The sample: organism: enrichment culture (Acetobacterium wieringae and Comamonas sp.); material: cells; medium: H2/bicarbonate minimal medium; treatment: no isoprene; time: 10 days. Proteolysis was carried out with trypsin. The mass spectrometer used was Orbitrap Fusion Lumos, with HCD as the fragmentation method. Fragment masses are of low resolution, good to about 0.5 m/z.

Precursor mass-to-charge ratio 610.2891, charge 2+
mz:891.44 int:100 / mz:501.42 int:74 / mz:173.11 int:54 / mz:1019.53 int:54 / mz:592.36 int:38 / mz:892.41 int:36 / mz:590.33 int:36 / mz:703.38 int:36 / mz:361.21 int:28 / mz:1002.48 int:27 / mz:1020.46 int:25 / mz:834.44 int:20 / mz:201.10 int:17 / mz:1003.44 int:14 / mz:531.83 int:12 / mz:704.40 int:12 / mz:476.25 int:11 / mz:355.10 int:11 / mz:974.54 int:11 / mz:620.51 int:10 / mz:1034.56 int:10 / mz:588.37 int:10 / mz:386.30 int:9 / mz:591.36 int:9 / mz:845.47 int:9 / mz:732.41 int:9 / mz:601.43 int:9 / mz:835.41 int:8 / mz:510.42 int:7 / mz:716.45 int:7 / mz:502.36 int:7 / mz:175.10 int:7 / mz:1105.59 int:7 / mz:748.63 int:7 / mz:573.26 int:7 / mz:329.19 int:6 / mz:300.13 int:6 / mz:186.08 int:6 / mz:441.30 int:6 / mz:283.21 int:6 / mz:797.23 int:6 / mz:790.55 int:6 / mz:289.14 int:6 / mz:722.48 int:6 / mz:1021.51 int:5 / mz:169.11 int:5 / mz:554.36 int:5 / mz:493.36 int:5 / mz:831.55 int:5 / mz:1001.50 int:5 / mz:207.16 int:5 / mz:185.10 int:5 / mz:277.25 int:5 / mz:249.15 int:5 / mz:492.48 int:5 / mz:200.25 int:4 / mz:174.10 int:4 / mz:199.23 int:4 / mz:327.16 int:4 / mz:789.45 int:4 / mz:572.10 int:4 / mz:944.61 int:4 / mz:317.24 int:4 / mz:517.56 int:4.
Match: SIQGMLNDGER
Match probability: 0.99
Molecular formula: C48H82N16O19S | Precursor mass error: -2.2 ppm | Cleavages seen: 8 of 10 | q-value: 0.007
Peak identities: a2 = 173.11 | y1 = 175.10 | b2 = 201.10 | b3 = 329.19 | y3 = 361.21 | b4 = 386.30 | y4 = 476.25 | y9-H2O++ = 501.42 | y9++ = 510.42 | y5-NH3 = 573.26 | y5 = 590.33 | y5 isotope = 591.36 | precursor-H2O++ = 601.43 | y6 = 703.38 | y6 isotope = 704.40 | a7 = 716.45 | y7 = 834.44 | y7 isotope = 835.41 | y8 = 891.44 | y8 isotope = 892.41 | y9-H2O = 1001.50 | y9-NH3 = 1002.48 | y9-NH3 isotope = 1003.44 | y9 = 1019.53 | y9 isotope = 1020.46